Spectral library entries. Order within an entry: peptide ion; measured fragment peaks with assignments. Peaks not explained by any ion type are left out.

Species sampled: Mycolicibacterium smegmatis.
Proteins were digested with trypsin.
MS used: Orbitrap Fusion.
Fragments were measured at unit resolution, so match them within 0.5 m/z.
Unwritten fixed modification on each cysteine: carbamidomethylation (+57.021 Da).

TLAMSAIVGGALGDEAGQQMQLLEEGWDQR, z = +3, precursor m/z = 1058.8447
159.1|0.073 = Imm-W
175.0|0.187 = y1
187.2|0.276 = a2
215.1|0.311 = b2
286.3|0.516 = b3
303.2|1.000 = y2
399.3|0.111 = b4-H2O
418.1|0.269 = y3
575.4|0.194 = b6
661.3|0.644 = y5
662.3|0.320 = y5+i
670.4|0.242 = b7-H2O
688.5|0.125 = b7
790.4|0.406 = y6
791.5|0.173 = y6+i
901.4|0.139 = b10 or y7-H2O
919.4|0.629 = y7
920.3|0.412 = y7+i
972.6|0.084 = b11
1032.5|0.530 = y8
1033.6|0.337 = y8+i
1145.6|0.272 = y9
1256.6|0.068 = y10-NH3
1257.6|0.126 = b25^2 or b14
1273.6|0.165 = y10
Match confidence: 99%

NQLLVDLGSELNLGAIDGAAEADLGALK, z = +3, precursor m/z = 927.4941
129.1|0.167 = y1-H2O
147.2|0.126 = y1
215.1|0.082 = a2
226.1|0.231 = b2-NH3
242.2|0.142 = y2-H2O
243.1|0.961 = b2
331.2|0.144 = y3
339.2|0.320 = b3-NH3
356.2|1.000 = b3
357.2|0.265 = b3+i
388.3|0.467 = y4
389.4|0.100 = y4+i
441.3|0.177 = a4
452.2|0.167 = b4-NH3
469.3|0.562 = b4
501.3|0.534 = y5
502.3|0.197 = y5+i
551.3|0.126 = b5-NH3
568.4|0.293 = b5
569.2|0.134 = b5+i
616.3|0.275 = y6
683.4|0.169 = b6
687.5|0.261 = y7
688.5|0.102 = y7+i
796.4|0.104 = b7
798.4|0.098 = y8-H2O
816.5|0.235 = y8
817.3|0.142 = y8+i
853.6|0.142 = b8
887.5|0.379 = y9
888.5|0.155 = y9+i
922.5|0.083 = b9-H2O
941.5|0.080 = y10-NH3
958.5|0.112 = y10
1015.6|0.469 = y11
1016.5|0.207 = y11+i
1069.6|0.112 = b10
1130.6|0.547 = y12
1131.6|0.368 = y12+i
1182.8|0.079 = b11
1243.6|0.237 = y13
1244.7|0.123 = y13+i
1296.8|0.094 = b12
1314.8|0.078 = y14
1371.7|0.215 = y15
1372.8|0.142 = y15+i
Match confidence: 99%

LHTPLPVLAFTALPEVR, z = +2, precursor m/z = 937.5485
223.2|0.091 = a2
234.1|0.134 = b2-NH3
251.2|1.000 = b2
274.2|0.255 = y2
334.1|0.101 = b3-H2O
352.2|0.489 = b3
353.2|0.119 = b3+i
403.2|0.063 = y3
500.3|0.072 = y4
534.4|0.057 = a5
544.3|0.069 = b5-H2O
684.5|0.062 = y6
758.4|0.037 = b7
785.5|0.070 = y7
812.6|0.050 = y15^2
932.6|0.136 = y8
933.6|0.047 = y8+i
1003.6|0.288 = y9
1004.6|0.049 = y9+i
1116.8|0.061 = y10
1215.7|0.034 = y11
1312.8|0.298 = y12
1313.9|0.270 = y12+i
1522.9|0.076 = y14
Match confidence: 99%